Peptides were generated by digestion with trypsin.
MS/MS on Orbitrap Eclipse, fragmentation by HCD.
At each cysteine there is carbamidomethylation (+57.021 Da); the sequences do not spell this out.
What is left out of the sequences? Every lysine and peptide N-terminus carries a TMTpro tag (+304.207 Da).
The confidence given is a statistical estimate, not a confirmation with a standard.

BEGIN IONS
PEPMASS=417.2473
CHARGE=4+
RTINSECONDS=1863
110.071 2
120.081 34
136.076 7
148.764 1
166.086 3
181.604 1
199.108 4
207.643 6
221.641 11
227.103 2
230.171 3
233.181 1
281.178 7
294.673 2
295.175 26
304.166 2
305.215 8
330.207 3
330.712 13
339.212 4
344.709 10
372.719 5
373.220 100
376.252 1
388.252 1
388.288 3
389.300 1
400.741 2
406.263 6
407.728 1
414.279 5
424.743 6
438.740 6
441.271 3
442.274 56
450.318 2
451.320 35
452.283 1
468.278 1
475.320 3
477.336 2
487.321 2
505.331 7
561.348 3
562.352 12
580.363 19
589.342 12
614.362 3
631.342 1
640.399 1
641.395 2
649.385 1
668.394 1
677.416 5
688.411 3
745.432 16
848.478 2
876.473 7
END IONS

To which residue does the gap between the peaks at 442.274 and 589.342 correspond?
The gap equals 147.068 and corresponds to phenylalanine (F), which has a residue mass of 147.068.

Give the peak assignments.
H immonium at 110.071, F immonium at 120.081, internal PE-CO at 199.108, b1²⁺ at 221.641, internal PE at 227.103, b2²⁺ at 295.175, internal FVG at 304.166, whole tag at 305.215, y3-H2O²⁺ at 330.207, y3²⁺ at 339.212, b3²⁺ at 344.709, b4²⁺ at 373.220, a1 at 414.279, b5²⁺ at 438.740, b1 at 442.274, y1 at 451.320, a2 at 561.348, y2-H2O at 562.352, y2 at 580.363, b2 at 589.342, y3 at 677.416, b3 at 688.411, b4 at 745.432, a5 at 848.478, b5 at 876.473

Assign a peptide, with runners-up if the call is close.
HFVGMLPEK
Confidence in the match: 0.99